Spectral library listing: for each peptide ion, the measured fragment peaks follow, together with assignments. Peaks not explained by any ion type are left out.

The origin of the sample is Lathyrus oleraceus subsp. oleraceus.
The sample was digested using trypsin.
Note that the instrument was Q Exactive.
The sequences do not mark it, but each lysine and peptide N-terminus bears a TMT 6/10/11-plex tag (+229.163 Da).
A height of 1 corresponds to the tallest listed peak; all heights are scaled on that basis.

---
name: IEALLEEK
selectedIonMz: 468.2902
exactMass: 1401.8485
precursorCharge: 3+
mz: [215.139, 230.170, 243.134, 244.157, 315.259, 343.254, 376.275, 444.302, 472.297, 487.308, 505.318, 515.339, 543.334, 616.350, 628.423, 634.360, 656.417, 747.445, 769.501]
y: [0.04, 0.33, 0.02, 0.03, 0.10, 0.18, 0.39, 0.10, 0.79, 0.10, 0.32, 0.23, 1.00, 0.11, 0.15, 0.26, 0.48, 0.04, 0.04]
ann: ["int LE-CO", "tag ion", "int LE", "y2-H2O++", "a1", "b1", "y1", "a2", "b2", "y2-H2O", "y2", "a3", "b3", "y3-H2O", "a4", "y3", "b4", "y4", "b5"]
Estimated confidence: near certain, 99%

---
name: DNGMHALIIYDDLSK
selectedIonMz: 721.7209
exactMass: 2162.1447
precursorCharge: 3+
mz: [110.072, 136.076, 185.128, 199.180, 201.123, 209.103, 227.175, 230.170, 345.197, 376.275, 392.182, 394.124, 459.241, 463.307, 516.261, 576.391, 619.307, 647.301, 691.419, 756.365, 784.361, 806.446, 827.400, 837.386, 855.398, 940.485, 968.482, 969.508, 1082.593]
y: [0.36, 0.04, 0.01, 0.02, 0.01, 0.02, 0.01, 0.17, 0.03, 0.11, 0.03, 0.02, 0.02, 0.12, 0.14, 0.10, 0.14, 0.57, 0.07, 0.31, 1.00, 0.06, 0.10, 0.01, 0.79, 0.08, 0.18, 0.09, 0.05]
ann: ["H immonium", "Y immonium", "int AL", "int LI-CO", "int LS", "int HA", "int LI", "tag ion", "b1", "y1", "int IYD", "int YDD", "b2", "y2", "b3", "y3", "a4", "b4", "y4", "a5", "b5", "y5", "a6", "b6-H2O", "b6", "a7", "b7", "y6", "y7"]
Estimated confidence: near certain, 99%